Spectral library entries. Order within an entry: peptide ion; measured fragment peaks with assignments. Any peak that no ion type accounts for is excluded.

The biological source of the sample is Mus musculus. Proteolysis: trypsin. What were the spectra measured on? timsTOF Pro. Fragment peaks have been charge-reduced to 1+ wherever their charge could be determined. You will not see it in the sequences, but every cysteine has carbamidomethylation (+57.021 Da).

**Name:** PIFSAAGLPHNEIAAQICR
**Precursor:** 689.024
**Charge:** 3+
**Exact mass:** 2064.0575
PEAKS
211.143, Intensität 1.4 (b2)
235.118, Intensität 1.1 (internal PH)
358.208, Intensität 4.1 (b3)
445.242, Intensität 2.3 (b4)
498.270, Intensität 3.1 (b5-H2O)
516.280, Intensität 2.0 (b5)
576.292, Intensität 1.7 (y4)
587.318, Intensität 2.8 (b6)
644.342, Intensität 1.5 (b7)
718.364, Intensität 7.0 (y6)
729.424, Intensität 1.6 (a8)
757.426, Intensität 1.5 (b8)
831.450, Intensität 2.7 (y7)
960.490, Intensität 1.6 (y8)
1074.531, Intensität 4.4 (y9)
1234.616, Intensität 2.9 (b12)
1308.647, Intensität 20.2 (y11)
1421.717, Intensität 1.6 (y12)
1478.745, Intensität 4.9 (y13)
1549.783, Intensität 13.9 (y14)
1620.817, Intensität 9.0 (y15)
1707.852, Intensität 20.1 (y16)
1836.906, Intensität 4.2 (y17-H2O)
1854.921, Intensität 65.0 (y17)
1968.010, Intensität 9.5 (y18)
2065.054, Intensität 100.0 (precursor)
END
Match probability: 0.99

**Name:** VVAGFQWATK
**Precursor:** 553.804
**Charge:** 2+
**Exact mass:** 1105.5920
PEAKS
199.144, Intensität 1.2 (b2)
248.160, Intensität 1.7 (y2)
276.136, Intensität 3.5 (internal FQ)
319.194, Intensität 2.4 (y3)
333.155, Intensität 1.8 (internal GFQ)
359.174, Intensität 1.4 (internal WAT)
504.266, Intensität 1.6 (y9^2+)
505.276, Intensität 11.1 (y4)
615.325, Intensität 3.5 (y5-H2O)
633.336, Intensität 9.8 (y5)
780.404, Intensität 8.2 (y6)
819.417, Intensität 1.5 (y7-H2O)
837.424, Intensität 35.3 (y7)
890.449, Intensität 1.5 (y8-H2O)
908.461, Intensität 100.0 (y8)
1007.531, Intensität 9.7 (y9)
END
Match probability: 0.99

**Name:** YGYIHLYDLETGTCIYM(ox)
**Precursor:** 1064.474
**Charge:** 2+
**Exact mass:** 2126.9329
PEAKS
329.116, Intensität 11.9 (y2)
432.190, Intensität 1.4 (internal GTCI)
442.199, Intensität 3.4 (y3)
602.233, Intensität 4.7 (y4)
703.278, Intensität 1.9 (y5)
747.385, Intensität 2.4 (b6)
760.296, Intensität 3.7 (y6)
861.345, Intensität 8.7 (y7)
910.439, Intensität 1.8 (b7)
990.391, Intensität 1.9 (y8)
1368.641, Intensität 1.1 (b11)
1668.723, Intensität 3.2 (b14-H2O)
1686.737, Intensität 2.7 (b14)
1799.828, Intensität 4.1 (b15)
1907.840, Intensität 1.1 (y15)
1944.892, Intensität 2.0 (b16-H2O)
1962.897, Intensität 8.3 (b16)
2127.940, Intensität 100.0 (precursor)
END
Match probability: 0.99

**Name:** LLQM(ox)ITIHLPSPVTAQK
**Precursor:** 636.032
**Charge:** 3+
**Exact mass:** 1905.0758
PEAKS
346.209, Intensität 2.4 (y3)
352.198, Intensität 2.1 (internal TIH)
447.256, Intensität 11.4 (y4)
482.257, Intensität 2.0 (internal PSPVT)
502.269, Intensität 4.5 (b4)
546.323, Intensität 2.2 (y5)
643.376, Intensität 18.4 (y6)
730.408, Intensität 12.0 (y7)
767.913, Intensität 2.7 (y14-NH3^2+)
811.467, Intensität 3.3 (b7-H2O)
827.460, Intensität 93.0 (y8)
966.540, Intensität 22.0 (b8)
1077.607, Intensität 19.9 (y10)
1291.730, Intensität 12.5 (y12)
1387.803, Intensität 3.8 (y13-NH3)
1404.817, Intensität 11.2 (y13)
1542.867, Intensität 5.1 (b14-H2O)
1551.854, Intensität 31.9 (y14)
1615.918, Intensität 12.0 (y15-CH4SO)
1661.899, Intensität 4.1 (y15-H2O)
1662.888, Intensität 40.9 (y15-NH3)
1679.912, Intensität 100.0 (y15)
1728.996, Intensität 3.2 (y16-CH4SO)
1792.998, Intensität 22.4 (y16)
1906.080, Intensität 30.9 (precursor)
END
Match probability: 0.99

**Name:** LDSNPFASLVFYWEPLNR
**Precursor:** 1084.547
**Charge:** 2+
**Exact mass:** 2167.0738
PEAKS
403.199, Intensität 1.4 (internal PFAS)
412.179, Intensität 3.8 (b4-H2O)
430.191, Intensität 1.6 (b4)
499.298, Intensität 22.5 (y4)
510.217, Intensität 1.0 (b5-NH3)
527.243, Intensität 1.0 (b5)
615.348, Intensität 4.0 (internal PFASLV)
628.339, Intensität 14.7 (y5)
646.316, Intensität 3.5 (a6)
657.287, Intensität 3.6 (b6-NH3)
674.311, Intensität 4.1 (b6)
727.338, Intensität 1.2 (b7-H2O)
728.325, Intensität 5.2 (b7-NH3)
745.350, Intensität 8.8 (b7)
814.371, Intensität 1.6 (b8-H2O)
814.420, Intensität 14.9 (y6)
832.382, Intensität 4.0 (b8)
860.943, Intensität 1.9 (y14-H2O^2+)
945.467, Intensität 6.2 (b9)
977.483, Intensität 10.7 (y7)
1044.534, Intensität 6.8 (b10)
1124.553, Intensität 11.5 (y8)
1191.606, Intensität 1.0 (b11)
1223.622, Intensität 3.2 (y9)
1423.724, Intensität 3.9 (y11)
1738.890, Intensität 20.8 (y14)
1852.925, Intensität 5.5 (y15)
2168.080, Intensität 100.0 (precursor)
END
Match probability: 0.99